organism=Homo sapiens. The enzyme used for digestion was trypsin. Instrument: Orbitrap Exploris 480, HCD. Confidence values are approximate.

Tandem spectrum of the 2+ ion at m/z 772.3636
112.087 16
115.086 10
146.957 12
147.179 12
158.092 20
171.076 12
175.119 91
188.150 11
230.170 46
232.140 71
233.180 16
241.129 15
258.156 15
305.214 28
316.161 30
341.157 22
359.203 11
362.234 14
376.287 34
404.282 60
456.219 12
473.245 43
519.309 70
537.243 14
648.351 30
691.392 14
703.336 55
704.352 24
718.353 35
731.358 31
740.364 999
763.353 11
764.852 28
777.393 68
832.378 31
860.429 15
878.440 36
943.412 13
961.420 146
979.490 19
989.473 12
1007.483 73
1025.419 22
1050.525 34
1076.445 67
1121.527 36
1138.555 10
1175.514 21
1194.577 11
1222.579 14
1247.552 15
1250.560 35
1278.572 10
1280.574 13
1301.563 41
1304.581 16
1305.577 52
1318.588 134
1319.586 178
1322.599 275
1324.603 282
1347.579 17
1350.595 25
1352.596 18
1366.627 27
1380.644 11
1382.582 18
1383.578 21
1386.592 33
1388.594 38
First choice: (tmtpro)-VDEETENTM(ox)R - 99%
Modifications: a TMTpro tag on the N-terminus and oxidation on M9
Monoisotopic mass: 1542.7156 Da
Error: -1.9 ppm
Explained intensity: 54%
Backbone bonds with an ion: 9 of 9
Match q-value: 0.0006
Protein match: Collagen alpha-1(XII) chain (COL12A1, Q99715)
Precursor neutral mass: 1542.713 Da
Residues whose order the peaks leave open: none
What each peak is: 740.36 = p-CH4SO²⁺, 961.42 = y8-CH4SO, 175.12 = y1, 1007.48 = b6, 519.31 = b2, 777.39 = b4, 1076.45 = y9-CH4SO, 404.28 = b1, 703.34 = y6-CH4SO, 473.25 = y4-CH4SO, 878.44 = b5, 1121.53 = b7, 376.29 = a1, 832.38 = y7-CH4SO, 648.35 = b3, 305.21 = tag ion, 1025.42 = y8, 158.09 = y1-NH3, 979.49 = a6, 112.09 = immonium R-NH3, 860.43 = b5-H2O, 258.16 = y2-CH4SO, 537.24 = y4, 1222.58 = b8, 989.47 = b6-H2O, 359.20 = y3-CH4SO, 1194.58 = a8, 763.35 = p-H2O²⁺